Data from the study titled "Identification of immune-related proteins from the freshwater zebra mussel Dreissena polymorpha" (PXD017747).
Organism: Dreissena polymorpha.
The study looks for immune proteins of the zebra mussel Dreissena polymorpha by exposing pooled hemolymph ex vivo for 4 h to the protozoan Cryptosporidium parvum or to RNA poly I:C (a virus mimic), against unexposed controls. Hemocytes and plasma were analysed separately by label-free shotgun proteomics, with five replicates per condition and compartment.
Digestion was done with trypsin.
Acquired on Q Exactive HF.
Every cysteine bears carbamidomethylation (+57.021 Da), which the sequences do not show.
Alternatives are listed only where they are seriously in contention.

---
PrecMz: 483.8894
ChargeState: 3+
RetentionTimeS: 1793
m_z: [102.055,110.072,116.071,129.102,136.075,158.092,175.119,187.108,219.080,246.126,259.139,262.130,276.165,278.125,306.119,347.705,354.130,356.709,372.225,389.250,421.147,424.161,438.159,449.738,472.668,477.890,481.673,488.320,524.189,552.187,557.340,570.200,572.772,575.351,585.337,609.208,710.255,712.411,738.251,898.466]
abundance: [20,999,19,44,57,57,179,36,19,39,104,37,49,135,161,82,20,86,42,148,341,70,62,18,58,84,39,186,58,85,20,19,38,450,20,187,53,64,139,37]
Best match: [Gln->pyro-Glu]-QGHDMGEHSVITR - 99%
Chemical formula: C59H92N20O21S | Precursor error: -0.2 ppm | Cleavages seen: 10 of 12 | Protein: Reelin (DPMN_131701, A0A9D4FR46) | Protein positions: 803-815 | Protein's organism: Dreissena polymorpha | Neutral mass: 1448.646 Da | Order not shown by the fragments: Q1-H3
Annotation: 102.06: imm E; 110.07: imm H; 158.09: y1-NH3; 175.12: y1; 187.11: internal SV; 259.14: y2-NH3; 276.17: y2; 278.13: a3; 306.12: b3; 347.71: y6-H2O 2+; 356.71: y6 2+; 372.23: y3-NH3; 389.25: y3; 421.15: b4; 438.16: b8 2+; 449.74: y8 2+; 472.67: b9-H2O 2+; 477.89: prec-H2O 3+; 481.67: b9 2+; 488.32: y4; 524.19: a5; 552.19: b5; 557.34: y5-H2O; 572.77: y10 2+; 575.35: y5; 609.21: b6; 710.26: a7; 712.41: y6; 738.25: b7; 898.47: y8